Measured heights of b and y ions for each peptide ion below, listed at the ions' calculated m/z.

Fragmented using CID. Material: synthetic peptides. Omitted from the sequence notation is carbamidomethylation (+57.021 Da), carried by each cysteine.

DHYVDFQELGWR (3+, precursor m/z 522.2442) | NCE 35
• x 175.119 h 28.9 annotation y1
• x 181.103 h 0.4 annotation y2++
• x 253.093 h 3.3 annotation b2
• x 258.116 h 2.6 annotation b4++
• x 266.156 h 4.1 annotation y4++
• x 315.630 h 0.6 annotation b5++
• x 330.677 h 5.2 annotation y5++
• x 361.198 h 13.6 annotation y2
• x 389.164 h 9.1 annotation b6++
• x 394.706 h 5.5 annotation y6++
• x 416.156 h 5.6 annotation b3
• x 418.220 h 100.0 annotation y3
• x 453.193 h 32.2 annotation b7++
• x 468.240 h 4.1 annotation y7++
• x 515.225 h 7.1 annotation b4
• x 531.304 h 31.2 annotation y4
• x 574.256 h 89.0 annotation b9++
• x 602.767 h 22.6 annotation b10++
• x 630.252 h 10.6 annotation b5
• x 660.346 h 37.8 annotation y5
• x 695.807 h 6.8 annotation b11++
• x 725.349 h 14.8 annotation y11++
• x 777.320 h 10.7 annotation b6
• x 788.405 h 1.8 annotation y6
• x 905.379 h 7.7 annotation b7
• x 935.473 h 0.3 annotation y7
• x 1034.421 h 18.6 annotation b8
• x 1050.500 h 0.1 annotation y8
• x 1147.505 h 0.1 annotation b9
• x 1204.527 h 0.1 annotation b10

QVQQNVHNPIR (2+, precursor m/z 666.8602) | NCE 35
• x 228.134 h 1.7 annotation b2
• x 288.203 h 2.1 annotation y2
• x 318.682 h 0.5 annotation y5++
• x 356.193 h 4.7 annotation b3
• x 368.217 h 2.0 annotation y6++
• x 385.256 h 76.0 annotation y3
• x 425.238 h 2.0 annotation y7++
• x 474.736 h 1.0 annotation b8++
• x 484.251 h 3.3 annotation b4
• x 489.267 h 2.8 annotation y8++
• x 499.299 h 100.0 annotation y4
• x 523.262 h 1.1 annotation b9++
• x 553.297 h 29.9 annotation y9++
• x 598.294 h 5.1 annotation b5
• x 602.831 h 25.2 annotation y10++
• x 636.358 h 75.5 annotation y5
• x 697.363 h 8.3 annotation b6
• x 735.426 h 22.8 annotation y6
• x 834.422 h 34.4 annotation b7
• x 849.469 h 28.7 annotation y7
• x 948.465 h 37.1 annotation b8
• x 977.528 h 27.1 annotation y8
• x 1045.517 h 0.6 annotation b9
• x 1105.586 h 39.3 annotation y9
• x 1158.601 h 14.3 annotation b10
• x 1204.655 h 0.4 annotation y10

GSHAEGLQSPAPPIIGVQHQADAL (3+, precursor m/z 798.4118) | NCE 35
• x 270.114 h 0.2 annotation b6++
• x 282.120 h 0.1 annotation b3
• x 318.166 h 0.8 annotation y3
• x 353.157 h 0.5 annotation b4
• x 389.203 h 0.7 annotation y4
• x 390.685 h 0.3 annotation b8++
• x 434.201 h 0.6 annotation b9++
• x 441.227 h 0.5 annotation y8++
• x 469.738 h 0.3 annotation y9++
• x 482.199 h 1.8 annotation b5
• x 482.728 h 1.8 annotation b10++
• x 517.262 h 1.4 annotation y5
• x 518.246 h 6.7 annotation b11++
• x 526.280 h 2.3 annotation y10++
• x 539.221 h 0.5 annotation b6
• x 566.773 h 3.4 annotation b12++
• x 582.822 h 0.2 annotation y11++
• x 615.299 h 4.4 annotation b13++
• x 631.349 h 0.8 annotation y12++
• x 652.305 h 3.3 annotation b7
• x 654.321 h 4.3 annotation y6
• x 671.841 h 11.9 annotation b14++
• x 679.875 h 100.0 annotation y13++
• x 715.394 h 1.8 annotation y14++
• x 728.383 h 24.8 annotation b15++
• x 756.894 h 6.6 annotation b16++
• x 763.920 h 18.6 annotation y15++
• x 780.363 h 19.5 annotation b8
• x 782.379 h 4.4 annotation y7
• x 806.428 h 2.3 annotation b17++
• x 807.436 h 4.3 annotation y16++
• x 867.396 h 10.3 annotation b9
• x 870.457 h 6.2 annotation b18++
• x 871.465 h 3.1 annotation y17++
• x 881.448 h 2.7 annotation y8
• x 938.469 h 17.6 annotation y9
• x 956.518 h 1.0 annotation y19++
• x 964.448 h 0.4 annotation b10
• x 1003.016 h 3.6 annotation b20++
• x 1021.039 h 0.4 annotation y20++
• x 1035.485 h 50.9 annotation b11
• x 1038.535 h 29.9 annotation b21++
• x 1051.553 h 6.5 annotation y10
• x 1056.558 h 0.2 annotation y21++
• x 1096.048 h 35.6 annotation b22++
• x 1131.567 h 29.3 annotation b23++
• x 1164.637 h 0.5 annotation y11
• x 1229.591 h 0.2 annotation b13
• x 1261.690 h 4.0 annotation y12
• x 1342.675 h 1.7 annotation b14
• x 1358.743 h 7.8 annotation y13
• x 1429.780 h 0.4 annotation y14
• x 1455.759 h 0.7 annotation b15
• x 1512.781 h 0.2 annotation b16
• x 1526.833 h 0.7 annotation y15
• x 1613.865 h 0.1 annotation y16

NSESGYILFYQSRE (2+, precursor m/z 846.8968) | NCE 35
• x 304.162 h 4.7 annotation y2
• x 331.125 h 3.0 annotation b3
• x 391.194 h 15.9 annotation y3
• x 418.157 h 2.7 annotation b4
• x 471.738 h 0.2 annotation y7++
• x 475.178 h 1.2 annotation b5
• x 519.252 h 31.2 annotation y4
• x 528.280 h 0.5 annotation y8++
• x 638.242 h 9.0 annotation b6
• x 638.322 h 9.0 annotation y10++
• x 681.838 h 2.7 annotation y11++
• x 682.315 h 83.6 annotation y5
• x 746.359 h 8.3 annotation y12++
• x 751.326 h 25.6 annotation b7
• x 773.370 h 44.5 annotation b13++
• x 789.875 h 3.7 annotation y13++
• x 829.384 h 100.0 annotation y6
• x 864.410 h 13.6 annotation b8
• x 942.468 h 75.7 annotation y7
• x 1011.478 h 31.5 annotation b9
• x 1055.552 h 37.0 annotation y8
• x 1174.542 h 21.7 annotation b10
• x 1218.615 h 8.9 annotation y9
• x 1275.637 h 15.4 annotation y10
• x 1302.600 h 19.5 annotation b11
• x 1362.669 h 17.1 annotation y11
• x 1389.632 h 6.2 annotation b12
• x 1491.711 h 2.6 annotation y12
• x 1545.733 h 0.6 annotation b13

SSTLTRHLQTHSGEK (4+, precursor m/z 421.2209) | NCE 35
• x 147.113 h 5.6 annotation y1
• x 167.092 h 0.1 annotation y3++
• x 175.071 h 5.4 annotation b2
• x 186.427 h 0.1 annotation y5+++
• x 210.608 h 1.0 annotation y4++
• x 261.808 h 0.1 annotation b7+++
• x 276.119 h 0.7 annotation b3
• x 276.155 h 0.7 annotation y2
• x 279.138 h 0.4 annotation y5++
• x 299.503 h 0.1 annotation b8+++
• x 300.491 h 0.6 annotation y8+++
• x 323.680 h 0.3 annotation b6++
• x 329.661 h 0.7 annotation y6++
• x 333.177 h 1.4 annotation y3
• x 342.189 h 0.3 annotation b9+++
• x 346.177 h 0.6 annotation y9+++
• x 375.872 h 1.4 annotation b10+++
• x 392.209 h 2.5 annotation b7++
• x 398.211 h 1.2 annotation y10+++
• x 420.209 h 0.1 annotation y4
• x 421.558 h 0.1 annotation b11+++
• x 431.893 h 9.1 annotation y11+++
• x 448.751 h 1.6 annotation b8++
• x 450.233 h 1.7 annotation y8++
• x 450.569 h 3.8 annotation b12+++
• x 469.576 h 22.0 annotation b13+++
• x 469.588 h 22.0 annotation y12+++
• x 490.251 h 0.4 annotation b5
• x 503.271 h 100.0 annotation y13+++
• x 512.590 h 3.9 annotation b14+++
• x 512.780 h 9.1 annotation b9++
• x 518.762 h 12.5 annotation y9++
• x 532.281 h 26.1 annotation y14+++
• x 557.268 h 1.0 annotation y5
• x 563.304 h 0.9 annotation b10++
• x 596.813 h 0.4 annotation y10++
• x 631.834 h 1.8 annotation b11++
• x 646.352 h 0.2 annotation b6
• x 647.337 h 4.3 annotation y11++
• x 658.315 h 1.6 annotation y6
• x 675.350 h 0.1 annotation b12++
• x 703.860 h 0.4 annotation b13++
• x 703.879 h 0.4 annotation y12++
• x 754.402 h 0.1 annotation y13++
• x 768.382 h 0.1 annotation b14++
• x 783.411 h 0.3 annotation b7
• x 786.374 h 0.7 annotation y7
• x 896.495 h 0.1 annotation b8
• x 899.458 h 0.1 annotation y8
• x 1125.601 h 0.1 annotation b10